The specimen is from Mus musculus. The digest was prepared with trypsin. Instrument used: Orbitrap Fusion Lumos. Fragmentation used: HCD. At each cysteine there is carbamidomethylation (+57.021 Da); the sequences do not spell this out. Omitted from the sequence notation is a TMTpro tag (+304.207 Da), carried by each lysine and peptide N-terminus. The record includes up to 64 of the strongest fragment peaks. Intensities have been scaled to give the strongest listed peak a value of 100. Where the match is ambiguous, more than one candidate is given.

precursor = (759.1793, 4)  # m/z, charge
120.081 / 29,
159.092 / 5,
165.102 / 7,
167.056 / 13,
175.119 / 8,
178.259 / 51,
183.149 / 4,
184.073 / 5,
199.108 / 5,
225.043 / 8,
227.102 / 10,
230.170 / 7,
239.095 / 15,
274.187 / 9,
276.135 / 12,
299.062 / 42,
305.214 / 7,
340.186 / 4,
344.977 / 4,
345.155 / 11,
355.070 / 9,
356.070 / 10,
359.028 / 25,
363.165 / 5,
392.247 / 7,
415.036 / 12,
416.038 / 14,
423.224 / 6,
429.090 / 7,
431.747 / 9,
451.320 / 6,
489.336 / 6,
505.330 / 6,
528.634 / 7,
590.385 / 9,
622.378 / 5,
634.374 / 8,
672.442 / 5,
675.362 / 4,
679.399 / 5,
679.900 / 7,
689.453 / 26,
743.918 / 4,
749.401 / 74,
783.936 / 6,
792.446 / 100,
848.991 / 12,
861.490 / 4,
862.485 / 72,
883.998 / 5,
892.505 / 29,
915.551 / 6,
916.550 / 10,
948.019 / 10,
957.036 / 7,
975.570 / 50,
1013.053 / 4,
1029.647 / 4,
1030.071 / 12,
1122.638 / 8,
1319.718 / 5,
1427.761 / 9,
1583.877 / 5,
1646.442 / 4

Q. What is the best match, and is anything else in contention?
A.
1. SLEDLIFQSLPENASHKLEVR, probability 0.99

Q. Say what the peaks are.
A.
792.446 → y(11) 2+
749.401 → b(4)
862.485 → b(5)
975.570 → b(6)
892.505 → y(13) 2+
120.081 → imm(F)
276.135 → internal-FQ
848.991 → y(12) 2+
1030.071 → y(15) 2+
345.155 → internal-FQS-H2O
948.019 → y(14)-NH3 2+
227.102 → internal-PE
274.187 → y(2)
175.119 → y(1)
634.374 → b(3)
1122.638 → b(7)
305.214 → whole tag
679.900 → y(9) 2+ isotope
528.634 → y(11) 3+
392.247 → b(1)
505.330 → b(2)
783.936 → y(11)-NH3 2+
883.998 → y(13)-NH3 2+
1583.877 → y(11)
363.165 → internal-FQS
622.378 → y(8) 2+
679.399 → y(9) 2+
199.108 → internal-PE-CO
1319.718 → b(9)-H2O
340.186 → internal-LPE
743.918 → y(10) 2+

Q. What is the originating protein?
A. Arginyl-tRNA--protein transferase 1 (Ate1, Q9Z2A5), residues 251 to 271.

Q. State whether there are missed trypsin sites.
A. 1 found, after K17.

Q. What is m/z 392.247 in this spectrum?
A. Peak m/z 392.247 -> b(1): the first residue (S), charge 1+.